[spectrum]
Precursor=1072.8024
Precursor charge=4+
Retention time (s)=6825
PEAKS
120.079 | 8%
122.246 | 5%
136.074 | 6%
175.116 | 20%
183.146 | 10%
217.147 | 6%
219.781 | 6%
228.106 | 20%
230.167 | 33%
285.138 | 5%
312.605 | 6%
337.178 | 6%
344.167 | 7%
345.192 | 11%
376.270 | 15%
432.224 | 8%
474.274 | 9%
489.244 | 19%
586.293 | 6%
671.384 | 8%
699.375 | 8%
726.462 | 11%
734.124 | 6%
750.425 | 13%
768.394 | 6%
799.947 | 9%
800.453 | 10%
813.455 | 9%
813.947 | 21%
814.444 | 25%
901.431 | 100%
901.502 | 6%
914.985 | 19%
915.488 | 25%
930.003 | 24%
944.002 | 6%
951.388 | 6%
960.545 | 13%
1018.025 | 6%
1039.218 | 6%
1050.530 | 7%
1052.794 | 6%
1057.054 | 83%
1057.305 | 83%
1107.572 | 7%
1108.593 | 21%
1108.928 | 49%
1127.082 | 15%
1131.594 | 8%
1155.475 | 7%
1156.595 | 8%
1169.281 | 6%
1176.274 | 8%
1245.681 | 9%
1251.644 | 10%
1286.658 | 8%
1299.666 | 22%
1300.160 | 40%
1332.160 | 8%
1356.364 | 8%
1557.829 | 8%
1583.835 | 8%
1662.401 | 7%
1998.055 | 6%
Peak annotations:
* 175.116 = y1+
* 474.274 = y3+
* 1131.594 = y9+
* 750.425 = y12++
* 914.985 = y15++
* 345.192 = b1+
* 432.224 = b2+
* 489.244 = b3+
* 586.293 = b4+
* 699.375 = b5+
* 901.431 = b7+
* 813.947 = b12++
* 944.002 = b14++
* 344.167 = y2-NH3+
* 768.394 = b6-H2O+
* 671.384 = a5+
* 726.462 = PITGK[TMT6plex] internal
* 136.074 = imm Y
* 230.167 = cleaved tag
* 814.444 = b12++ isotope
* 915.488 = y15++ isotope
Top candidate: [TMT6plex]-DSGPLSDPITGK[TMT6plex]PYM[Oxidation]PLSEAEEVRLSQSLLELWR
Probability correct: 90%
Next best: n/a
Chemical formula: C185[13C]8H309N45[15N]2O60S
Mass error: -16.3 ppm
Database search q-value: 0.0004

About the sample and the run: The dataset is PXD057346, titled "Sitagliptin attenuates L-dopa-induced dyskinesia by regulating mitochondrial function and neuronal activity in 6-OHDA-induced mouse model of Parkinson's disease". The sample comes from Mus musculus. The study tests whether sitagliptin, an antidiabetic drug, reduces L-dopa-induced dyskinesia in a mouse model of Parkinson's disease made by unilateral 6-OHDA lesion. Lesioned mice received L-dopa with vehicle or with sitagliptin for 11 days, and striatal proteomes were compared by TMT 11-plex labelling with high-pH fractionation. Sample conditions: run type: fraction series; material: striatum; mixed conditions: vehicle + L-dopa and sitagliptin + L-dopa; fraction: fraction 07. Proteins were cut into peptides with trypsin. These are HCD spectra acquired on Orbitrap Exploris 240.